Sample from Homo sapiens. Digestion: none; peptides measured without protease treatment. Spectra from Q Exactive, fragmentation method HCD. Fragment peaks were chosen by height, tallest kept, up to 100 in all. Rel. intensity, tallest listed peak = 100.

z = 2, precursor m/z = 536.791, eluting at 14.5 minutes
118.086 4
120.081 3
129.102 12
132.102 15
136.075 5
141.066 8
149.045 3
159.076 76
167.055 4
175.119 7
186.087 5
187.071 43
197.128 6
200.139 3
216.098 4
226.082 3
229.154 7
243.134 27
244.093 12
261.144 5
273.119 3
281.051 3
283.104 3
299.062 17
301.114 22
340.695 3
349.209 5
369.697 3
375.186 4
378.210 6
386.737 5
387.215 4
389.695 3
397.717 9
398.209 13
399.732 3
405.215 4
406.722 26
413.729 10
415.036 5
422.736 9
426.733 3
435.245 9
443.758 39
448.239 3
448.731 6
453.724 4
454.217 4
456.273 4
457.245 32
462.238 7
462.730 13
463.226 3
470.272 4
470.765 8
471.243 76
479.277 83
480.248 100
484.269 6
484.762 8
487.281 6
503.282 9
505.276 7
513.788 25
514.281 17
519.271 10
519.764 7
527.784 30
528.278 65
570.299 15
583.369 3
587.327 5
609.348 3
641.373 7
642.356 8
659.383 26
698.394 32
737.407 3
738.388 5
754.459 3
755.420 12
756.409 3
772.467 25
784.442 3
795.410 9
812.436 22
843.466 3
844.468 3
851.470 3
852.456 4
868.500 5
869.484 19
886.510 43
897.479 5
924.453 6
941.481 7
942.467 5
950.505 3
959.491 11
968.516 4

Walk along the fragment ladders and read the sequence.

The neutral mass of the precursor (m/z 536.791, 2+) is 1071.567 Da.

y ions: C-terminus first, starting mass water plus a proton (19.018):
y1 132.102: +113.084 = L/I
y2 261.144: +129.042 = E
y3 375.186: +114.042 = N
y4 503.282: +128.096 = K
y5 659.383: +156.101 = R
y6 772.467: +113.084 = L/I
y7 886.510: +114.043 = N
From the final y ion to the full peptide (MH+): 186.06 = perhaps W, or A + D, or E + G (order unknown)

b ions, from the N-terminus, starting at a proton (1.007):
b 187.071: +186.064 = perhaps W, or A + D, or E + G (order unknown)
b 301.114: +114.043 = N
b 570.299: +269.185 = perhaps L/I + R (order unknown)
b 698.394: +128.095 = K
b 812.436: +114.042 = N
b 941.481: +129.045 = E
Gap between the last b ion and the whole peptide (MH+, less water): 113.08 = L/I

The steps fix <186.064>NLRKNEL, where a mass stands for residues that they leave open. L is written for L/I.

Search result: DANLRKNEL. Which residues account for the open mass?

186.064 = DA (calculated 186.064)
Calculated mass 1071.567 Da; observed 1071.567 Da.

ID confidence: secure, 99%
Fragment matches: 132.102 (y1) | 261.144 (y2) | 375.186 (y3) | 503.282 (y4) | 659.383 (y5) | 772.467 (y6) | 386.737 (y6(2+)) | 886.510 (y7) | 443.758 (y7(2+)) | 479.277 (y8(2+)) | 187.071 (b2) | 301.114 (b3) | 570.299 (b5) | 698.394 (b6) | 812.436 (b7) | 406.722 (b7(2+)) | 941.481 (b8) | 471.243 (b8(2+)) | 243.134 (y2-H2O) | 641.373 (y5-H2O) | 642.356 (y5-NH3) | 754.459 (y6-H2O) | 868.500 (y7-H2O) | 869.484 (y7-NH3) | 435.245 (y7-NH3(2+)) | 470.272 (y8-H2O(2+)) | 470.765 (y8-NH3(2+)) | 283.104 (b3-H2O) | 340.695 (b6-H2O(2+)) | 795.410 (b7-NH3) | 397.717 (b7-H2O(2+)) | 398.209 (b7-NH3(2+)) | 924.453 (b8-NH3) | 462.238 (b8-H2O(2+)) | 462.730 (b8-NH3(2+)) | 159.076 (a2) | 273.119 (a3) | 784.442 (a7) | 527.784 (precursor-H2O(2+)) | 528.278 (precursor-NH3(2+)) | 186.087 (int. AN) | 216.098 (int. NE-CO) | 226.082 (int. NE-H2O) | 244.093 (int. NE)